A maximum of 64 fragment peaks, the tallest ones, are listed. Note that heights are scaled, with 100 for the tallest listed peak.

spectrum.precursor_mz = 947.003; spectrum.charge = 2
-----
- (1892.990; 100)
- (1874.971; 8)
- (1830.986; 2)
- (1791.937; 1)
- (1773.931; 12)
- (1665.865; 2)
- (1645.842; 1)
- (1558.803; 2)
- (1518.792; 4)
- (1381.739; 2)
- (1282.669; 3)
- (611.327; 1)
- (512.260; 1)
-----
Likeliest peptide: AGVFHVEKNGRYSISKT (strong)
Formula: C84H133N25O25 | Source protein: CD44 antigen (CD44, Q29423) | Protein positions: 31-47 | Species: Bos taurus | Neutral mass: 1891.991 Da
Annotation: b5+ 512.26; b6+ 611.33; y11+ 1282.67; y12+ 1381.74; y13+ 1518.79; b14+ 1558.80; b15+ 1645.84; y14+ 1665.87; b16+ 1773.93; parent+ 1892.99

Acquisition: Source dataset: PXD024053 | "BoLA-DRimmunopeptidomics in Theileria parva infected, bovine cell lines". The origin of the sample is Bos taurus. No protease was used to prepare these peptides.